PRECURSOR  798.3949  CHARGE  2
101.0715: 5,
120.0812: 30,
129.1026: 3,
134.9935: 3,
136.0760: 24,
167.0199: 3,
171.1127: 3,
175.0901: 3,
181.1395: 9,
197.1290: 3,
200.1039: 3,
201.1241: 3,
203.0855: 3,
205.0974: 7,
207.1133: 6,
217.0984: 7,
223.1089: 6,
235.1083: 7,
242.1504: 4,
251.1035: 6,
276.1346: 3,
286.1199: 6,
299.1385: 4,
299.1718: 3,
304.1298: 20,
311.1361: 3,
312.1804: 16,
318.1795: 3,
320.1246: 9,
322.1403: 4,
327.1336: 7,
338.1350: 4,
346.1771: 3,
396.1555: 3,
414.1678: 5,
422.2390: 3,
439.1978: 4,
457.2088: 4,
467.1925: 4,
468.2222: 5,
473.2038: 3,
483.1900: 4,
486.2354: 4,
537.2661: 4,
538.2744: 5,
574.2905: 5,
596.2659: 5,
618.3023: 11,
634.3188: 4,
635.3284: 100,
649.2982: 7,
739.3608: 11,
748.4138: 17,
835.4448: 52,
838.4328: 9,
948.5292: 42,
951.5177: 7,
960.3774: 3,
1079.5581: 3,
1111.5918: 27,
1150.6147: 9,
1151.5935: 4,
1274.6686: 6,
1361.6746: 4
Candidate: FSSYYLSLPPEMR(+6)
Estimated probability: 99%
Next best: none in contention
Chemical formula: C68[13C]6H108N16O21S
Theoretical neutral mass: 1594.7797 Da
Error: -2.8 ppm
Matched intensity: 71%
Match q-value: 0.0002
Species: Homo sapiens
Order not fixed by the main ion series: F1-S2, P10-E11
Fragment annotation:
635.3284: y5+
835.4448: y7+
948.5292: y8+
120.0812: Imm-F
1111.5918: y9+
136.0760: Imm-Y
304.1298: b3-H2O+
748.4138: y6+
312.1804: y2+
618.3023: y5-NH3+
181.1395: y1+
320.1246: internal-SSY-H2O
217.0984: b2-H2O+
235.1083: b2+
327.1336: internal-YY
207.1133: a2+
223.1089: internal-SY-CO
251.1035: internal-SY
538.2744: y4+
414.1678: internal-SYY
299.1385: internal-YY-CO
467.1925: b4-H2O+
338.1350: internal-SSY
322.1403: b3+
201.1241: internal-LS
396.1555: internal-SYY-H2O

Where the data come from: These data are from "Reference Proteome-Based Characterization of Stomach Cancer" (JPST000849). The biological material was derived from Homo sapiens. Sample details: strain: SNU-1; material: cells; health: stomach cancer; fraction: fraction 7. Proteins were cut into peptides with trypsin. Recorded with HCD fragmentation (instrument: Q Exactive).